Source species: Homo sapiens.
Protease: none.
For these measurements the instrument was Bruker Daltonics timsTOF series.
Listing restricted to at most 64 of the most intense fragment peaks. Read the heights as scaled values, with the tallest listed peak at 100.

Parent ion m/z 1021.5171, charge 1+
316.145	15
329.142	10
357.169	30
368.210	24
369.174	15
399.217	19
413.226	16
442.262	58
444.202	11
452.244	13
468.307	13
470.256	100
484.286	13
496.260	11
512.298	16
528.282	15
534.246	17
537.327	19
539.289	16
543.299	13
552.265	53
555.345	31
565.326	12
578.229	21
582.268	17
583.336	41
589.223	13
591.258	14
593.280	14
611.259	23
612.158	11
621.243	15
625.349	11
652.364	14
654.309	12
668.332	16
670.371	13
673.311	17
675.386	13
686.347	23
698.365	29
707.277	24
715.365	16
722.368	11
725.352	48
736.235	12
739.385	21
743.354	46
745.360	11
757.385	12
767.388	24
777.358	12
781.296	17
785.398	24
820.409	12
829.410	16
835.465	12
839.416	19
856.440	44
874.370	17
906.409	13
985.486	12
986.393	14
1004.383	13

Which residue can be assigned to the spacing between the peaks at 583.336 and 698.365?
The residue mass of aspartate (D) is 115.027, which matches the gap of 115.029.

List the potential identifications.
GELGIIDSAF (0.99)

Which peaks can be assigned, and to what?
int. IDS (316.145), b4 (357.169), int. GIID (399.217), a5 (442.262), b5-H2O (452.244), b5 (470.256), y5-H2O (534.246), y5 (552.265), a6 (555.345), b6-H2O (565.326), b6 (583.336), a7 (670.371), b7 (698.365), y7 (722.368), b8-H2O (767.388), b8 (785.398), y8 (835.465), b9 (856.440)

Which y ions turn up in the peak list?
y5, y7 and y8.